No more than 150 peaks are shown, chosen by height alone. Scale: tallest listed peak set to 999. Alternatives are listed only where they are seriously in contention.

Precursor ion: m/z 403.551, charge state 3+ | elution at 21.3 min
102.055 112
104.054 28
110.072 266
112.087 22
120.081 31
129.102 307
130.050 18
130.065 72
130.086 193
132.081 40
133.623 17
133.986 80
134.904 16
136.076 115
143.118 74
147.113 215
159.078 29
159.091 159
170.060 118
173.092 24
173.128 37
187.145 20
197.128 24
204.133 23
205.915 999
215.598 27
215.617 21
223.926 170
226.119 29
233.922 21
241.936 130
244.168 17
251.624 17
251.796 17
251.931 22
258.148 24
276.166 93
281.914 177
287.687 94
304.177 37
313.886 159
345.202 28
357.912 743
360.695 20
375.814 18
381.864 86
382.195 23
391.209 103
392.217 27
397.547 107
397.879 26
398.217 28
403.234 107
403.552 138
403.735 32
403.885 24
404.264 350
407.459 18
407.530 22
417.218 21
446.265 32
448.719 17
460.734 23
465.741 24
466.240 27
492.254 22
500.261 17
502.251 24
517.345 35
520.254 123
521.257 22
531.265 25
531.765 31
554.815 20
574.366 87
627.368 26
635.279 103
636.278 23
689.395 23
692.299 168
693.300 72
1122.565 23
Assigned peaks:
y1: 147.113
y4: 517.345
y5: 574.366
y5 2+: 287.687
y6: 689.395
y6 2+: 345.202
b2: 304.177
b3: 391.209
b4: 520.254
b5: 635.279
b6: 692.299
b9 2+: 531.765
y1-H2O: 129.102
y1-NH3: 130.086
b4-H2O 2+: 251.624
a4: 492.254
precursor-H2O 3+: 397.547
precursor 3+: 403.552
imm E: 102.055
imm R-NH3: 112.087
imm F: 120.081
precursor-H2O 3+ isotope: 397.879
precursor-H2O 3+ 2nd isotope: 398.217
precursor 3+ isotope: 403.885
b4 isotope: 521.257
b5 isotope: 636.278
b6 isotope: 693.300
Candidate: RFSEDGITRK 0.99
PTMs: none
Monoisotopic mass: 1207.6309 Da
Backbone bonds with an ion: 6 of 9
From protein: Kinase non-catalytic C-lobe domain-containing protein 1 (Kndc1, Q0KK55)

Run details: The material is from Mus musculus. Proteolysis: trypsin. The mass spectrometer used was Q Exactive HF, with HCD as the fragmentation method.